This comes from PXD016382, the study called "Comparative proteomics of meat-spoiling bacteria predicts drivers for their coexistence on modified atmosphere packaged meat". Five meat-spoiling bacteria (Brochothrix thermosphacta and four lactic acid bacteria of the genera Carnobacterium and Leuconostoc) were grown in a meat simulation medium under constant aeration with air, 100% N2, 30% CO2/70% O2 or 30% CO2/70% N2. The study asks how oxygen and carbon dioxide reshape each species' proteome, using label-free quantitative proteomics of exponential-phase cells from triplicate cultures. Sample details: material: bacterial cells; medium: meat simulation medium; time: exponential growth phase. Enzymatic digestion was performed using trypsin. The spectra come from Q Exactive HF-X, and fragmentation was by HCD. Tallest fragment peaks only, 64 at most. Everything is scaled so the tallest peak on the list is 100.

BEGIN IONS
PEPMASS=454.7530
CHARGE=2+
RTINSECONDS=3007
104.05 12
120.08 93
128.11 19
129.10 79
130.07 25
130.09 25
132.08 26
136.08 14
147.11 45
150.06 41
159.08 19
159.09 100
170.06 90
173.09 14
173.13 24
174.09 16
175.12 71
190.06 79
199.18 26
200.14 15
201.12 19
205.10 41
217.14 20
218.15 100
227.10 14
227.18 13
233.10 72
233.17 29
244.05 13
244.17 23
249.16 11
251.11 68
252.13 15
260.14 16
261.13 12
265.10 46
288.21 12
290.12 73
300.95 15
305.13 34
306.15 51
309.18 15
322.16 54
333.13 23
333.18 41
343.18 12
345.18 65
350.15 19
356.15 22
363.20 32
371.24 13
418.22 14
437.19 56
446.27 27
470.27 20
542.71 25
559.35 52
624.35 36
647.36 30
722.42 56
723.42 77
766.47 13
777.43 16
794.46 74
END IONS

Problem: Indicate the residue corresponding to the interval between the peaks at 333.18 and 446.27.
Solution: The match is leucine or isoleucine (L/I): gap 113.09, residue mass 113.08.

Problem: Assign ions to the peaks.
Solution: W immonium (159.09), y(2) (218.15), y(1)-H2O (129.10), y(6) (722.42), a(2) (322.16), y(5) (559.35), y(1) (147.11), y(3) (333.18), y(4) (446.27), y(1)-NH3 (130.09), y(2)-NH3 (201.12), b(2) (350.15), y(2)-H2O (200.14), Y immonium (136.08)

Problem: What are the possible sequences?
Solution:
  WYIIDAK 0.99